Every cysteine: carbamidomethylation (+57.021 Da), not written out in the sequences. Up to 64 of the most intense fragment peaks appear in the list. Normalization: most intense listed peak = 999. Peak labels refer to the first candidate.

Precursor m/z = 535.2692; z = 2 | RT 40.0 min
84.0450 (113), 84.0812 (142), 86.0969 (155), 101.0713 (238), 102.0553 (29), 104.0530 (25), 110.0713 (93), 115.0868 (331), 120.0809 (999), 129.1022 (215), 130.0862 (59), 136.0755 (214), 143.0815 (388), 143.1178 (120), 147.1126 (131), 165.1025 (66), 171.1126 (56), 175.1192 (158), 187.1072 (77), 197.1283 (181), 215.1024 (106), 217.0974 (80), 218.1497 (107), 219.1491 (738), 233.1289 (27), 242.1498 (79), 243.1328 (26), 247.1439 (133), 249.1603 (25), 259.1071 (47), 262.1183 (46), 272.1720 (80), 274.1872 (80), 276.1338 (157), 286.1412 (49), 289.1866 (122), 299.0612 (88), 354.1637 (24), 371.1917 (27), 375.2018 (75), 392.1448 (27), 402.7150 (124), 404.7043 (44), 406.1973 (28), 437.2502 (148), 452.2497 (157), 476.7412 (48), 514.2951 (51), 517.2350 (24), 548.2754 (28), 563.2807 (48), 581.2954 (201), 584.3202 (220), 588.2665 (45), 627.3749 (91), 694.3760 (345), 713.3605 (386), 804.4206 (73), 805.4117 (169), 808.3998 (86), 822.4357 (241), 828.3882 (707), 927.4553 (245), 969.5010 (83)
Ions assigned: 175.1192 y1 +R; 274.1872 y2 +V; 437.2502 y3 +Y; 584.3202 y4 +F; 713.3605 y5 +E; 828.3882 y6 +D; 927.4553 y7 +V; 143.0815 b2 +AA; 242.1498 b3 +V; 115.0868 a2; 143.1178 int(AV-28); 171.1126 int(AV); 187.1072 int(VD-28); 215.1024 int(VD); 286.1412 int(AVD); 392.1448 int(DEF); 84.0450 imm E-18; 102.0553 imm E; 120.0809 imm F; 136.0755 imm Y
Peptide: AAVDEFYVR
Probability correct: 0.99
Other contenders: nothing close
Modifications: none
Calculated mass: 1068.5240 Da
Intensity explained: 48%
Cleavages seen: 7 of 8
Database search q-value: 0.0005
Protein: Group 1 truncated hemoglobin (glbN, Q0RMX2)
Organism: Frankia alni
Measured neutral mass: 1068.524 Da
Probably co-isolated: VFQIEYAAK, 2+, precursor 534.79. Ions: 147.1126 y1; 218.1497 y2; 247.1439 b2; 289.1866 y3; 375.2018 b3; 452.2497 y4; 581.2954 y5; 694.3760 y6; 822.4357 y7; 969.5010 y8

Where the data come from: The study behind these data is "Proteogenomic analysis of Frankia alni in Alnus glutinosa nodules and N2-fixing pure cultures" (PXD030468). Taxonomy: Frankia alni. Recorded for this sample: strain: ACN14a. The protease used was trypsin. MS/MS acquired on Q Exactive HF.